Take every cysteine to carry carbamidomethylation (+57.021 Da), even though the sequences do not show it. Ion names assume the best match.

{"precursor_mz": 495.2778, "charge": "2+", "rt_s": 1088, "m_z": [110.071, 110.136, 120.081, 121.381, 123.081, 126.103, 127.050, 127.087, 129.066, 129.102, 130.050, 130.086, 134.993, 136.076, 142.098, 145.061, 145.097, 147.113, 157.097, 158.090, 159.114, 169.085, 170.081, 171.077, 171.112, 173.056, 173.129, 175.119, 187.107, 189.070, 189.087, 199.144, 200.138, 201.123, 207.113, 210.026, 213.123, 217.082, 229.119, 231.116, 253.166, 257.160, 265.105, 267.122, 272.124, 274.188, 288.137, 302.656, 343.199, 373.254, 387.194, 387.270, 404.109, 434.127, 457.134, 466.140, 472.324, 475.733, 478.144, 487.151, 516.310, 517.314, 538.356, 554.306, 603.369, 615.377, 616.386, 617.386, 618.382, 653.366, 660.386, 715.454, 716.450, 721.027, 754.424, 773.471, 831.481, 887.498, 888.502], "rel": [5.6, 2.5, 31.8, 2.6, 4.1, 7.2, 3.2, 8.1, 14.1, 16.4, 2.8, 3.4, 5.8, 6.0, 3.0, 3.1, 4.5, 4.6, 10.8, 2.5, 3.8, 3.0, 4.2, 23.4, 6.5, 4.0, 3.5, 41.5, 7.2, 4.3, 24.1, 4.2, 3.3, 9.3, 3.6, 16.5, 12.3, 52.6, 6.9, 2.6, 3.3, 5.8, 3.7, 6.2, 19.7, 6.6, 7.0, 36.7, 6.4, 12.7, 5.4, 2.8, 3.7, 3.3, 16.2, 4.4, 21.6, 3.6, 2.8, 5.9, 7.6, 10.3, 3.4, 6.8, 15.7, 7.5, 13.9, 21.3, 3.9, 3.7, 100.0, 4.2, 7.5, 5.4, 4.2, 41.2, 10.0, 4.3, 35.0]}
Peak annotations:
| m/z | ion |
|---|---|
| 175.119 | y1+ |
| 274.188 | y2+ |
| 373.254 | y3+ |
| 472.324 | y4+ |
| 603.369 | y5+ |
| 660.386 | y6+ |
| 773.471 | y7+ |
| 888.502 | y8+ |
| 217.082 | b2+ |
| 387.194 | b4+ |
| 158.090 | y1-NH3+ |
| 257.160 | y2-NH3+ |
| 189.087 | a2+ |
| 171.112 | internal IG |
| 189.070 | internal GM |
| 199.144 | internal VV |
| 201.123 | internal DI-CO |
| 229.119 | internal DI |
| 231.116 | internal MV |
| 288.137 | internal GMV |
Candidate: TDIGMVVVR
P(correct): 99%
Other possibilities: none found
Modified residues: none; Elemental formula: C42H76N12O13S; Calculated monoisotopic mass: 988.5376 Da; Precursor mass error: +3.5 ppm; Explained intensity: 47%; Backbone bonds with an ion: 8 of 8; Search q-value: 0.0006; From protein: Small nuclear ribonucleoprotein G (LOC100828642, I1IRS8); Position in protein: 55-63; Organism: Brachypodium distachyon; Order taken from the database: none

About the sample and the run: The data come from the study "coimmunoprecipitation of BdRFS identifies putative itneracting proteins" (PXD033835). Organism(s): Brachypodium distachyon. Sample details: material: leaf; health: healthy; extract: co-immunoprecipitation eluate, in-gel trypsin digest. Enzyme: trypsin. Instrument and fragmentation method: Q Exactive HF, HCD.